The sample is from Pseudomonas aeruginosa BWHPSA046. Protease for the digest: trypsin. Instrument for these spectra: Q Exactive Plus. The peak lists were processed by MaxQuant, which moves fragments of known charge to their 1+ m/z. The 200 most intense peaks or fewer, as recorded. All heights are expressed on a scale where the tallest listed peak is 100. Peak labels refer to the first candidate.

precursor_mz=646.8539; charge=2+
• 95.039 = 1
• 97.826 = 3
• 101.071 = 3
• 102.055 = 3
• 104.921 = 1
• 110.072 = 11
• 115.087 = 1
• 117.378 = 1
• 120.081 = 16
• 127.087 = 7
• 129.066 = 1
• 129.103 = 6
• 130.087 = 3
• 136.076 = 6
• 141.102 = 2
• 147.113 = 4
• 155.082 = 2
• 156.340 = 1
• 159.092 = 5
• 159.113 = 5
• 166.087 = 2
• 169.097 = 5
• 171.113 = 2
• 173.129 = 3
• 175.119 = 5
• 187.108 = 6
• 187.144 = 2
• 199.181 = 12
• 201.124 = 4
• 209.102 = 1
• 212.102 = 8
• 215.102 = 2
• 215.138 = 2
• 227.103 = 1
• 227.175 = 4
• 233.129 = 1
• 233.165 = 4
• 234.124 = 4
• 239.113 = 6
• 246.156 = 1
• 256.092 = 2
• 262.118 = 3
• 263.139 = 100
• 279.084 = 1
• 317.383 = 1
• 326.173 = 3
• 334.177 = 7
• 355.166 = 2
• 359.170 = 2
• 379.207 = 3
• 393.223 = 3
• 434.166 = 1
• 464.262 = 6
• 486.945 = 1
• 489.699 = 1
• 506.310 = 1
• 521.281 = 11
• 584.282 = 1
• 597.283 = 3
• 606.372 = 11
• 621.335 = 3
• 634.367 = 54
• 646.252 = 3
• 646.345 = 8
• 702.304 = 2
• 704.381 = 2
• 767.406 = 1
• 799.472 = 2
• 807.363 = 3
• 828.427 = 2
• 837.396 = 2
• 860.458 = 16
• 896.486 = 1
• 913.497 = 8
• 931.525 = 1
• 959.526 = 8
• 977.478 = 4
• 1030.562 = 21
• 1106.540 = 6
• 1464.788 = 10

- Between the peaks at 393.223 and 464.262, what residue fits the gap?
  A residue mass of 71.037, that of alanine (A), matches the observed gap of 71.039.

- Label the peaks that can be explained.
  y1 +F (166.087) | y2 +P (263.139) | y3 +A (334.177) | b4 (393.223) | b5 +A (464.262) | b6 +G (521.281) | b7 +I (634.367) | b9 +PE (860.458) | b10 +V (959.526) | b11 +A (1030.562) | a7 (606.372) | int(AG-CO) (101.071) | int(AG) (129.066) | int(AP-CO) (141.102) | int(AP) (169.097) | int(GI) (171.113) | int(AH) (209.102) | int(PE) (227.103) | int(PEV) (326.173) | int(HAGI) (379.207) | Imm-E (102.055) | Imm-H (110.072) | Imm-F (120.081)

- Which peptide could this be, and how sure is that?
  LAAHAGIPEVAPF [firm, 99%]